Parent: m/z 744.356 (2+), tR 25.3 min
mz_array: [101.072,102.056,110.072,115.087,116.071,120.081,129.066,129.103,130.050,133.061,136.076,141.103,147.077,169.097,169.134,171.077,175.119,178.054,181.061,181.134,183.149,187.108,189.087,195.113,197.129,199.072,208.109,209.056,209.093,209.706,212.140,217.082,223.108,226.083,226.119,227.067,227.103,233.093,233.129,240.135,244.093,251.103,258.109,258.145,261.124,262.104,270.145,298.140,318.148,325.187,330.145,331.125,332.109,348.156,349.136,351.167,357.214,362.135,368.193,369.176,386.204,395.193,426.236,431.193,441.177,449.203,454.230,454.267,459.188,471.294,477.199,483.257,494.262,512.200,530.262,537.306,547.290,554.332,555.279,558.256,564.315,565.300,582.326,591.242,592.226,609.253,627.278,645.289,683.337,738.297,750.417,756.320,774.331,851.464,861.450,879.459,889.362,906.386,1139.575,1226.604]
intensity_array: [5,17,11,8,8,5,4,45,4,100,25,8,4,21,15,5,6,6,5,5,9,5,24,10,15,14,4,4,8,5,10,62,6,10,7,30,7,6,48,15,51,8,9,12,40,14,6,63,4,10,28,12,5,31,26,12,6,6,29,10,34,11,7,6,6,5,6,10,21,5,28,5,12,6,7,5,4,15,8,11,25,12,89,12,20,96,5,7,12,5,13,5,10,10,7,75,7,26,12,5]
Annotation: 133.06: y1; 262.10: y2; 349.14: y3; 512.20: y4; 609.25: y5; 738.30: y6; 906.39: y8; 258.15: b2; 386.20: b3; 483.26: b4; 582.33: b5; 750.42: b7; 879.46: b8; 1139.58: b10; 1226.60: b11; 244.09: y2-H2O; 331.13: y3-H2O; 332.11: y3-NH3; 591.24: y5-H2O; 592.23: y5-NH3; 889.36: y8-NH3; 240.14: b2-H2O; 368.19: b3-H2O; 369.18: b3-NH3; 564.32: b5-H2O; 565.30: b5-NH3; 861.45: b8-H2O; 554.33: a5; 851.46: a8; 141.10: internal-PA-CO; 169.10: internal-PA; 169.13: internal-PV-CO; 189.09: internal-SE-CO; 197.13: internal-PV; 199.07: internal-SE-H2O; 209.09: internal-EP-H2O; 217.08: internal-SE; 223.11: internal-YS-CO; 226.12: internal-QP; 227.10: internal-EP; 233.09: internal-YS-H2O; 233.13: internal-PY-CO; 251.10: internal-YS; 258.11: internal-EQ; 261.12: internal-PY; 298.14: internal-PAE; 325.19: internal-QPV; 330.15: internal-PYS-H2O; 348.16: internal-PYS; 395.19: internal-PAEP; 454.23: internal-EQPV; 477.20: internal-EPYS; 494.26: internal-PVPAE; 558.26: internal-PAEPY; 645.29: internal-PAEPYS; 101.07: Imm-Q; 102.06: Imm-E; 136.08: Imm-Y
Match: KEQPVPAEPYSEN, 99%
Modified residues: none
Calculated monoisotopic mass: 1486.6940 Da
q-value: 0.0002

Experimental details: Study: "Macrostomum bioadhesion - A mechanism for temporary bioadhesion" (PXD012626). The biological source of the sample is Macrostomum lignano. Cleavage enzyme: Lys-N. Mass spectrometer Q Exactive, fragmentation HCD.